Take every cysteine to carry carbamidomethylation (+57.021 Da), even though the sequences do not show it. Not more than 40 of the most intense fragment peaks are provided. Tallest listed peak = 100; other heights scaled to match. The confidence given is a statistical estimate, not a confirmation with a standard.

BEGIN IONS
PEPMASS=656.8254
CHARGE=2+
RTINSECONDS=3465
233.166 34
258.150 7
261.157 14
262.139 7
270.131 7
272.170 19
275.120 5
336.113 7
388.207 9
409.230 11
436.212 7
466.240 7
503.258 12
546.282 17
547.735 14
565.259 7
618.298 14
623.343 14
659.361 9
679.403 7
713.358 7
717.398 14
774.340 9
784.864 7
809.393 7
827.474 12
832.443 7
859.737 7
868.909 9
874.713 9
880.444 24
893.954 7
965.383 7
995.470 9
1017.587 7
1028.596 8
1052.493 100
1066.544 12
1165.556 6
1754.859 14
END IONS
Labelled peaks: 233.166: a2 | 261.157: b2 | 262.139: y2 | 618.298: y5 | 880.444: y7 | 995.470: y8 | 1052.493: y9 | 1165.556: y10
First choice: FIGDYVENLDK (99%)
Mods: none; Calculated monoisotopic mass: 1311.6347 Da; Error: +1.2 ppm; Bonds covered: 6 of 10; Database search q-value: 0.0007; Order not fixed by the main ion series: Y5-V6, E7-L9, D10-K11

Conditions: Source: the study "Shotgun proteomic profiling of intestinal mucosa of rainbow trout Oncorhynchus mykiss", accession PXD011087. The sample was sourced from Oncorhynchus mykiss. Sample conditions: material: posterior intestinal mucosa; treatment: Yersinia ruckeri biotype 1 (CSF007-82) bath exposure; time: 3 days post exposure; extract: FASP tryptic digest. Enzyme used for proteolysis: trypsin. The measurements were made on TripleTOF 5600.